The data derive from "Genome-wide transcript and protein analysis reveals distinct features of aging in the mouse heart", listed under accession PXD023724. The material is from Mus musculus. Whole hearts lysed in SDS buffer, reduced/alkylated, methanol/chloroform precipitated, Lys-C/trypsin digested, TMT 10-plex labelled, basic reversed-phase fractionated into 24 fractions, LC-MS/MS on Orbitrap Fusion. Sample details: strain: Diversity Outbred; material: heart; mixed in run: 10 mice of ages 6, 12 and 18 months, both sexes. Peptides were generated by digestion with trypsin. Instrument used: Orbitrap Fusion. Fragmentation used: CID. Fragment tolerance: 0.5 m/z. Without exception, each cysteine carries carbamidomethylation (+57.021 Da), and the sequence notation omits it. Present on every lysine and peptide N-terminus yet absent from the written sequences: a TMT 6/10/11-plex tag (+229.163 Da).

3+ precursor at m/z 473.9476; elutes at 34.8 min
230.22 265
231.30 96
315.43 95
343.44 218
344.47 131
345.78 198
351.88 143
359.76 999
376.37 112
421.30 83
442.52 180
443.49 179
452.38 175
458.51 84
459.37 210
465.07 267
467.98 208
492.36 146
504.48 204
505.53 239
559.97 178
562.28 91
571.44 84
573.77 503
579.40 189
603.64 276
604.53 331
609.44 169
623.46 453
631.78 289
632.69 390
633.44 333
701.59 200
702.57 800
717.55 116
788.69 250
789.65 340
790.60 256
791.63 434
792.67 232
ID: SSTGRPIAFVR
Conf.: near certain
Other candidates: n/a
Modified residues: only the fixed ones; Formula: C60[13C]4H107N18[15N]O17; Precursor error: +0.9 ppm; Share of listed intensity explained: 37%; Cleavages seen: 7 of 10; From protein: SRA stem-loop-interacting RNA-binding protein, mitochondrial (Slirp, Q9D8T7); Species: Mus musculus; Observed mass: 1418.821 Da
Fragment assignments: 351.88: y6++, 359.76: b5++, 421.30: y3, 458.51: y8++, 465.07: b7++, 467.98: prec-H2O+++, 492.36: y4, 562.28: b4, 573.77: b9++, 623.46: b10++, 702.57: y6